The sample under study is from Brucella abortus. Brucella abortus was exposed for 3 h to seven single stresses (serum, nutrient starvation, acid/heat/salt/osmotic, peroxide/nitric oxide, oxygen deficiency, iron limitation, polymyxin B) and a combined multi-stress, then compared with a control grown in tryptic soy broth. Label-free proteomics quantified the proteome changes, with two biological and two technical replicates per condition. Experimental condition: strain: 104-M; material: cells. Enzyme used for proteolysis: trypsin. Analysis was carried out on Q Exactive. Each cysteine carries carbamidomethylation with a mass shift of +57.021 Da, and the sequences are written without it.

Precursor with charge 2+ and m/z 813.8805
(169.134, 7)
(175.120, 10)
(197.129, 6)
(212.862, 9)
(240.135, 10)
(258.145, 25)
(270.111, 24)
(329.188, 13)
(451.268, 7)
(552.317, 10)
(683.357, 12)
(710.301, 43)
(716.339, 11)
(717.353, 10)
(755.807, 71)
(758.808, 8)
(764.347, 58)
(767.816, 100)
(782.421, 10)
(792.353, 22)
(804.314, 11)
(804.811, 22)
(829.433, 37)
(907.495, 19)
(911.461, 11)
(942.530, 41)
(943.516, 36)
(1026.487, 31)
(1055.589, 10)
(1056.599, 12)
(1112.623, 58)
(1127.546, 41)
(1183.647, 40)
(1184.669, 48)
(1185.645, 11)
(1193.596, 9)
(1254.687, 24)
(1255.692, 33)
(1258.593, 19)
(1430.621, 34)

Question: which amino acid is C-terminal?
Arginine, i.e. R.

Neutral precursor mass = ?
Taking the proton mass 1.00728 off the m/z and then multiplying by 2 gives 1625.746 Da.

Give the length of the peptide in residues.
14 residues in total.

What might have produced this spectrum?
VPGDMTDEVMTYLR 99%

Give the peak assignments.
764.347  y(13)^2+
1127.546  y(9)
1430.621  y(12)
1026.487  y(8)
270.111  PGD internal
1258.593  y(10)
683.357  y(5)
911.461  y(7)
552.317  y(4)
175.120  y(1)
782.421  y(6)
451.268  y(3)
169.134  a(2)
197.129  b(2)